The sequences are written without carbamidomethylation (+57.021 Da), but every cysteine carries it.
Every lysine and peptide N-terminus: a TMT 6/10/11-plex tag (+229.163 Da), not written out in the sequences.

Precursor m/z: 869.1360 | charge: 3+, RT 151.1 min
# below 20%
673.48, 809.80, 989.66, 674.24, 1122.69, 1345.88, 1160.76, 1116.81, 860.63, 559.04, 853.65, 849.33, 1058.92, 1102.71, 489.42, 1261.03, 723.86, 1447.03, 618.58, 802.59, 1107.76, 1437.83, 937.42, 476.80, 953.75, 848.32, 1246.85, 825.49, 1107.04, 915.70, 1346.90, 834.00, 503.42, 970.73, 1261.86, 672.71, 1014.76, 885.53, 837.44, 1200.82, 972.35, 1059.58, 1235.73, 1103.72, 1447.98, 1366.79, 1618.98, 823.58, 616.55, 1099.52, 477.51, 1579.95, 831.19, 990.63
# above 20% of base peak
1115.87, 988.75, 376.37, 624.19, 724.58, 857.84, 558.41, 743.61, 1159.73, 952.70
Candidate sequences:
* VEAPNLVYMVTGNPASDEIK, 99%
PTMs: only the fixed ones
Elemental formula: C110[13C]8H191N25[15N]2O36S
Matched intensity: 57%
Cleavages seen: 12 of 19
Protein: von Willebrand factor (Vwf, Q8CIZ8)
Position in protein: 1598-1617
Species: Mus musculus
Stretches of unproven order: V1-L6, P14-S16
Labelled peaks: {"1115.87": "b19^2", "988.75": "y7", "376.37": "y1", "624.19": "b9^2", "558.41": "b8^2", "743.61": "b12-18^2", "1159.73": "y9", "952.70": "b7", "673.48": "b10^2", "809.80": "b13^2", "989.66": "y7 13C", "1345.88": "b10", "1160.76": "y9 13C", "853.65": "b6", "1102.71": "y8", "489.42": "y2", "1447.03": "b11", "618.58": "y3", "802.59": "y5-18", "937.42": "b16^2", "953.75": "b7 13C", "1246.85": "b9", "1346.90": "b10 13C", "970.73": "y7-18", "1103.72": "y8 13C", "1447.98": "b11 13C"}

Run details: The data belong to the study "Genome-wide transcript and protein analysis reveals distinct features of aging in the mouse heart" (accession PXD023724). Sampled organism(s): Mus musculus. Sample conditions: strain: Diversity Outbred; material: heart; mixed in run: 10 mice of ages 6, 12 and 18 months, both sexes. The protein sample was treated with trypsin for digestion. Acquisition details: instrument Orbitrap Fusion, fragmentation CID. Expect fragment mass errors of up to 0.5 m/z.